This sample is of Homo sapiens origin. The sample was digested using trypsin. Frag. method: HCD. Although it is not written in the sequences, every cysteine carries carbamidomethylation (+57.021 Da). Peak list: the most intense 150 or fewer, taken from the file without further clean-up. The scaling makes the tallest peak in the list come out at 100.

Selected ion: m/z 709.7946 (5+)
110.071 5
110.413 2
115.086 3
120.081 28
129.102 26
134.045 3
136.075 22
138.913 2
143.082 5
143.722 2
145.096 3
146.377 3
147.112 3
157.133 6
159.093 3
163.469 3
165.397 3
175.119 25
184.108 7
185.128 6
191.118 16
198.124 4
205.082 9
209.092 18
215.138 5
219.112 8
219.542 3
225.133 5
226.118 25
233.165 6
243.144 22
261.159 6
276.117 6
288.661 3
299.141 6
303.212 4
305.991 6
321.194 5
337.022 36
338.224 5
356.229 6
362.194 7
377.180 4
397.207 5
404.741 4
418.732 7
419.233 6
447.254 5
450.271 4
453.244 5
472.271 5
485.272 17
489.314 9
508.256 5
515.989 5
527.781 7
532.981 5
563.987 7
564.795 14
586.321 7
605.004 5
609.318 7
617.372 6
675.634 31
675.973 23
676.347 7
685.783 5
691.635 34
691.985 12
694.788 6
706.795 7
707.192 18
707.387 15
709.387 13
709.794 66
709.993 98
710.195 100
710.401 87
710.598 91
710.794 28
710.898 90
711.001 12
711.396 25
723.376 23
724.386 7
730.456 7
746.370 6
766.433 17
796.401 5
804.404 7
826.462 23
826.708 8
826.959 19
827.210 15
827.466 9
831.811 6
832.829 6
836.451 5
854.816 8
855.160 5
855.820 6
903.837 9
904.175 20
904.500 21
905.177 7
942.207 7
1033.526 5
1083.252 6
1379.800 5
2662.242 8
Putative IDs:
* NKIETHLFAFEIYFRKEKFLLM[Oxidation]LQSVKR, probability 90%
Chemical formula: C167H262N42O41S
Monoisotopic mass: 3543.9428 Da
Mass error: -1.8 ppm
Bonds covered: 13 of 27
Protein: N-alpha-acetyltransferase 15, NatA auxiliary subunit (NAA15, Q9BXJ9)
Protein positions: 670-697
Order taken from the database: N1-K2, F10-M22, S25-V26
Peak assignments: 710.195 [p^5+2i] | 709.993 [p^5+i] | 710.401 [p^5+3i] | 709.794 [p^5] | 120.081 [immonium F] | 175.119 [y1] | 226.118 [b2-NH3] | 723.376 [b6] | 136.075 [immonium Y] | 243.144 [b2] | 904.175 [y21^3+i] | 485.272 [b4] | 489.314 [y4] | 903.837 [y21^3] | 854.816 [y20^3] | 418.732 [b7^2] | 362.194 [b6^2] | 730.456 [y6] | 527.781 [b9^2] | 586.321 [b5] | 419.233 [b7^2+i] | 617.372 [y5] | 356.229 [b3] | 338.224 [b3-H2O] | 836.451 [b7] | 225.133 [b2-H2O] | 110.071 [immonium H] | 303.212 [y2]